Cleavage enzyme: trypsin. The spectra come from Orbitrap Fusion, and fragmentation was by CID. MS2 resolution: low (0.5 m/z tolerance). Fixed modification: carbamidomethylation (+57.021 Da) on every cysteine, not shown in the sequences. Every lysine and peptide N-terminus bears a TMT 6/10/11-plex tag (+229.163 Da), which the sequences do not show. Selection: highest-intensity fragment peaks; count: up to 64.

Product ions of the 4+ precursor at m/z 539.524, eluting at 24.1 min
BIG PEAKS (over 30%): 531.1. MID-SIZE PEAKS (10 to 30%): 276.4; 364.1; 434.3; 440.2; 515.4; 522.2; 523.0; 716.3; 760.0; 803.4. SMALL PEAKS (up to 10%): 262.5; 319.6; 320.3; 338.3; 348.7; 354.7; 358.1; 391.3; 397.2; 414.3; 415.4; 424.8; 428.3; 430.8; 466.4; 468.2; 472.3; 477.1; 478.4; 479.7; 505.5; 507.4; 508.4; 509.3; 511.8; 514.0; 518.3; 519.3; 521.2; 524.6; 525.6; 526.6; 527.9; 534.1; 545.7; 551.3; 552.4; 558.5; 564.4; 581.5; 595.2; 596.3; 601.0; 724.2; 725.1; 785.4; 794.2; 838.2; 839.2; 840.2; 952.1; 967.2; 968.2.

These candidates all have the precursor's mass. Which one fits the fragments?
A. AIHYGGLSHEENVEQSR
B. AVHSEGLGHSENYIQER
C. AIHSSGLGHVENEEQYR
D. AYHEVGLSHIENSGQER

Pick C, AIHSSGLGHVENEEQYR. The b and y ions that match come to 10 for A, 5 for B, 25 for C and 5 for D.

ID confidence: very strong, 99%
Ions assigned: 803.4 y14++, 440.2 b11+++, 276.4 b3++, 716.3 b12++ or y12++, 364.1 b9+++, 545.7 b9++, 414.3 b2, 477.1 b8++, 838.2 y6, 595.2 y4, 415.4 b2 13C, 551.3 b3, 724.2 y5, 596.3 y4 13C, 338.3 y2, 725.1 y5 13C